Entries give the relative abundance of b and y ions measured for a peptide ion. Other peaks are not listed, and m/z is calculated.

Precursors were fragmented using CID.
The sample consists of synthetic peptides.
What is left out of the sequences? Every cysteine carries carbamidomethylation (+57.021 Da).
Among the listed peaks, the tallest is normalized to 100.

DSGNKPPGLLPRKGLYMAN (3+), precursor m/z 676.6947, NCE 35
(203.066 2.0) [b2] (335.138 3.0) [y3] (374.131 6.0) [b4] (433.722 7.0) [b9^2] (476.755 3.0) [y8^2] (490.264 9.0) [b10^2] (498.202 2.0) [y4] (502.226 4.0) [b5] (525.282 9.0) [y9^2] (538.790 1.0) [b11^2]
(581.824 5.0) [y10^2] (599.278 6.0) [b6] (611.286 11.0) [y5] (616.841 7.0) [b12^2] (638.366 96.0) [y11^2] (666.876 5.0) [y12^2] (668.307 17.0) [y6] (680.888 2.0) [b13^2] (709.399 1.0) [b14^2] (715.403 7.0) [y13^2]
(753.353 7.0) [b8] (763.929 100.0) [y14^2] (765.941 18.0) [b15^2] (796.402 3.0) [y7] (827.977 17.0) [y15^2] (847.473 31.0) [b16^2] (866.437 31.0) [b9] (884.998 6.0) [y16^2] (912.993 22.0) [b17^2] (948.512 20.0) [b18^2]
(957.025 2.0) [y18^2] (979.521 11.0) [b10] (1049.556 7.0) [y9]

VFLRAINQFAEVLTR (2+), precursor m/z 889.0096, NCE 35
(276.167 4.5) [y2] (360.228 3.0) [b3] (389.251 13.4) [y3] (418.237 3.0) [y7^2] (471.780 10.4) [b8^2] (482.267 3.0) [y8^2] (488.319 64.2) [y4] (516.329 23.9) [b4] (539.288 3.0) [y9^2] (545.314 6.0) [b9^2]
(580.832 7.5) [b10^2] (587.366 9.0) [b5] (595.830 4.5) [y10^2] (617.362 13.4) [y5] (631.349 4.5) [y11^2] (645.354 16.4) [b11^2] (688.399 26.9) [y6] (694.888 6.0) [b12^2] (700.450 32.8) [b6] (709.399 17.9) [y12^2]
(751.430 3.0) [b13^2] (765.941 16.4) [y13^2] (801.954 16.4) [b14^2] (814.493 23.9) [b7] (835.467 37.3) [y7] (839.475 13.4) [y14^2] (942.552 22.4) [b8] (963.526 26.9) [y8] (1077.569 62.7) [y9] (1089.620 19.4) [b9]
(1160.657 20.9) [b10] (1190.653 40.3) [y10] (1261.690 95.5) [y11] (1289.700 100.0) [b11] (1388.769 31.3) [b12] (1501.853 14.9) [b13] (1530.875 3.0) [y13] (1602.900 28.4) [b14]

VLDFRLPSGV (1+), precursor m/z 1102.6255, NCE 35
(359.193 2.0) [y4] (628.378 2.0) [y6] (631.356 5.0) [b5] (744.440 3.0) [b6] (775.446 100.0) [y7] (890.473 2.0) [y8] (985.547 6.0) [b9] (1003.557 7.0) [y9]

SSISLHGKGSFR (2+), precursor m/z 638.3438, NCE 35
(288.155 4.0) [b3] (313.169 2.0) [b6^2] (322.187 6.0) [y2] (375.187 6.0) [b4] (394.712 23.0) [y7^2] (405.727 2.0) [b8^2] (409.219 5.0) [y3] (434.238 4.0) [b9^2] (451.254 10.0) [y8^2] (466.241 31.0) [y4]
(477.754 4.0) [b10^2] (488.271 5.0) [b5] (494.770 46.0) [y9^2] (551.288 25.0) [b11^2] (594.336 33.0) [y5] (625.330 24.0) [b6] (651.357 85.0) [y6] (682.352 6.0) [b7] (788.416 100.0) [y7] (810.447 13.0) [b8]
(867.468 3.0) [b9] (901.500 20.0) [y8] (954.500 3.0) [b10] (988.532 24.0) [y9] (1101.569 10.0) [b11]

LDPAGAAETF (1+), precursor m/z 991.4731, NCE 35
(454.230 2.0) [b5] (525.267 16.0) [b6] (595.272 7.0) [y6] (596.304 30.0) [b7] (725.346 75.0) [b8] (763.362 100.0) [y8] (826.394 88.0) [b9] (878.389 1.0) [y9]

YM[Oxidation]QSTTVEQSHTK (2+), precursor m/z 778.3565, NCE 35
(248.160 6.5) [y2] (311.106 32.3) [b2] (385.219 9.7) [y3] (439.165 19.4) [b3] (472.251 25.8) [y4] (526.197 9.7) [b4] (600.310 29.0) [y5] (623.307 19.4) [y11^2] (627.244 3.2) [b5] (696.825 29.0) [y12^2]
(705.304 6.5) [b12^2] (728.292 32.3) [b6] (729.353 100.0) [y6] (827.360 6.5) [b7] (828.421 48.4) [y7] (929.469 74.2) [y8] (956.403 6.5) [b8] (1030.516 54.8) [y9] (1084.462 9.7) [b9] (1117.548 67.7) [y10]
(1245.607 77.4) [y11] (1308.552 16.1) [b11] (1409.600 6.5) [b12]

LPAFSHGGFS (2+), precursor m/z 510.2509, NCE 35
(211.144 6.0) [b2] (253.118 3.0) [y2] (282.181 3.0) [b3] (355.685 2.0) [b7^2] (367.161 2.0) [y4] (384.195 3.0) [b8^2] (405.182 4.0) [y8^2] (429.250 4.0) [b4] (453.709 100.0) [y9^2] (457.730 35.0) [b9^2]
(504.220 2.0) [y5] (591.252 8.0) [y6] (653.341 6.0) [b6] (710.362 2.0) [b7] (738.321 11.0) [y7] (767.383 7.0) [b8] (809.358 30.0) [y8] (906.410 11.0) [y9] (914.452 5.0) [b9]

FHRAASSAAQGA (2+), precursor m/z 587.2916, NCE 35
(275.135 2.0) [y3] (285.135 4.0) [b2] (346.172 2.0) [y4] (414.709 6.0) [b8^2] (441.236 5.0) [b3] (445.228 2.0) [y10^2] (450.228 16.0) [b9^2] (504.241 2.0) [y6] (512.273 2.0) [b4] (513.757 3.0) [y11^2]
(514.257 100.0) [b10^2] (542.768 26.0) [b11^2] (670.342 2.0) [b6] (733.348 2.0) [y9] (757.374 2.0) [b7] (828.411 10.0) [b8] (889.449 7.0) [y10] (899.448 17.0) [b9] (1027.507 1.0) [b10]